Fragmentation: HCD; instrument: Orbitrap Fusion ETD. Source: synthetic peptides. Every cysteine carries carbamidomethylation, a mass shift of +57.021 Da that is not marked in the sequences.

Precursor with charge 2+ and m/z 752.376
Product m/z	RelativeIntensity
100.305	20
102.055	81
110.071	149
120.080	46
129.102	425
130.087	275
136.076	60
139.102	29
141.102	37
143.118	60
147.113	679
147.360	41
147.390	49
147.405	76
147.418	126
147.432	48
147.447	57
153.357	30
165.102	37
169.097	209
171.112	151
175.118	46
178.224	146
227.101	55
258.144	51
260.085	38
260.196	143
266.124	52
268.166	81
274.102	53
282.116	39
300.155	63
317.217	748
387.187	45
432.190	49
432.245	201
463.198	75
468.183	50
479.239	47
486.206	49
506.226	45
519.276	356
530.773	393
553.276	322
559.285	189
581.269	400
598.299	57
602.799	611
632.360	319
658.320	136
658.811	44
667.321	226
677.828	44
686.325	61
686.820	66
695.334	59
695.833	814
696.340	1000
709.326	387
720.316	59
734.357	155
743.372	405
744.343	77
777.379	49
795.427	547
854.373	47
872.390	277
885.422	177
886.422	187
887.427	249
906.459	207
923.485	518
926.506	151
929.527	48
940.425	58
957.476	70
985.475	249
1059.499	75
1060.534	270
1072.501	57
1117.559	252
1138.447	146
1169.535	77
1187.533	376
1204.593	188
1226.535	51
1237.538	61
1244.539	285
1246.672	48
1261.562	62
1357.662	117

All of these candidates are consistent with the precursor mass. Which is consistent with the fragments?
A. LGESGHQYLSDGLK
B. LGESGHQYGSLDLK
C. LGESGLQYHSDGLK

A
In terms of matched b and y ions, the counts are 26 for A, 21 for B and 21 for C.

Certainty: very high
Explained peaks:
imm(E) 102.055
imm(H) 110.071
y1-H2O 129.102
y1-NH3 130.087
imm(Y) 136.076
a2 143.118
y1 147.113
b2 171.112
int SDG 260.085
y2 260.196
int HQ 266.124
int GES 274.102
int SGH 282.116
b3 300.155
y3 317.217
b4 387.187
y4 432.245
int GHQY 486.206
y5 519.276
y9 2+ 530.773
a6 553.276
y10 2+ 559.285
b6 581.269
y11 2+ 602.799
y6 632.360
y12-H2O 2+ 658.320
y12-NH3 2+ 658.811
y12 2+ 667.321
y13-H2O 2+ 686.820
y13 2+ 695.833
y13 2+ 13C 696.340
b7 709.326
precursor-H2O 2+ 743.372
y7 795.427
b8-H2O 854.373
b8 872.390
y8-NH3 906.459
y8 923.485
a9 957.476
b9 985.475
y9 1060.534
b10 1072.501
y10 1117.559
b11 1187.533
y11 1204.593
b12-H2O 1226.535
b12 1244.539